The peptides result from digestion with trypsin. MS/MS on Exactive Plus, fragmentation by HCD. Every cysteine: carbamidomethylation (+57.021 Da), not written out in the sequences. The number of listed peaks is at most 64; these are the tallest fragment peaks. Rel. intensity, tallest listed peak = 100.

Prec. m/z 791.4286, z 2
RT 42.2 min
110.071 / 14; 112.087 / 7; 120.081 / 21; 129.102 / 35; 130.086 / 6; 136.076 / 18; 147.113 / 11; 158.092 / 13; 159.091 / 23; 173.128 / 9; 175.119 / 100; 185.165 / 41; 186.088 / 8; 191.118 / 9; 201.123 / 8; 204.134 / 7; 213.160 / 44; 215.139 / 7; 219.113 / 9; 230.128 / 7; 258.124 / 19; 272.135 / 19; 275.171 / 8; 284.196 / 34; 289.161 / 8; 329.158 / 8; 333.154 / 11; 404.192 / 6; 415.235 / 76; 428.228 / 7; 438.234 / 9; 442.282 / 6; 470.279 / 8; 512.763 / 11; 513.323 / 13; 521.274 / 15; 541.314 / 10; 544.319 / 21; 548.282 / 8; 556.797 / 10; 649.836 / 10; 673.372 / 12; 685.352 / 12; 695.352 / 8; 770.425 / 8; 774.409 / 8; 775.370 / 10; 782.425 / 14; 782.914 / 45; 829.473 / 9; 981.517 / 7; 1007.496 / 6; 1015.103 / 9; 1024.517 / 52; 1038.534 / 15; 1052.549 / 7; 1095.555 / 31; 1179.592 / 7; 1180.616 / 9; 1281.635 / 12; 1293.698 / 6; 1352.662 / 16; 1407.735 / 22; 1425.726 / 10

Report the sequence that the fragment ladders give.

The 2+ precursor ion, m/z 791.4286, has neutral mass 1580.843 Da.

y ladder, starting at 19.018 for water plus a proton, read from the C-terminus:
y1 175.119: +156.101 = R
y2 289.161: +114.042 = N
y 544.319: +255.158 = a mass that would fit R + V
y 673.372: +129.053 = E
y 829.473: +156.101 = R
End of the y ladder to MH+: 752.38 = a gap (residues unknown)

b series, reading in from the N-terminus, initial value a proton (1.007):
b2 213.160: +212.153 = a mass that would fit L/I + V
b3 284.196: +71.036 = A
b4 470.279: +186.083 = W
b5 541.314: +71.035 = A
b 1038.534: +497.220 = a gap (residues unknown)
b 1180.616: +142.082 = a mass that would fit A + A
b 1293.698: +113.082 = L/I
b 1407.735: +114.037 = N
Mass difference, last b ion to MH+ minus H2O: 156.10 = R

Given the precursor mass, the b ion at 541.314 and the y ion at 829.473 break bonds that are 212.07 apart: a mass that would fit D + P

From these steps alone: [212.153]AWA[212.07]RE[142.082]LNR. Any L could be I.

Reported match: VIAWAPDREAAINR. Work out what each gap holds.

Gap 212.153 -> VI (212.152)
Gap 212.07 -> PD (212.080)
Gap 142.082 -> AA (142.074)
Whole peptide: calculated 1580.842 Da, measured 1580.843.

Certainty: very strong, 99%
Fragment assignments: 175.119 -> y1 | 415.235 -> y7^2+ | 1024.517 -> y9-17 | 782.914 -> precursor-17^2+ | 213.160 -> b2 | 185.165 -> a2 | 284.196 -> b3 | 1095.555 -> y10-17 | 159.091 -> imm W | 1407.735 -> b13 | 544.319 -> y5 | 272.135 -> y2-17 | 258.124 -> internal AW | 1352.662 -> y12-17 | 521.274 -> y9^2+ | 1038.534 -> b9 | 782.425 -> precursor-18^2+ | 158.092 -> y1-17 | 1281.635 -> y11-17 | 673.372 -> y6 | 685.352 -> y12^2+ | 512.763 -> y9-17^2+ | 541.314 -> b5 | 649.836 -> y11^2+ | 556.797 -> y10^2+ | 1180.616 -> b11 | 829.473 -> y7 | 470.279 -> b4 | 329.158 -> internal AWA | 289.161 -> y2 | 548.282 -> y10-17^2+ | 112.087 -> imm R-17 | 428.228 -> internal REAA | 230.128 -> internal AW-28 | 442.282 -> a4 | 1293.698 -> b12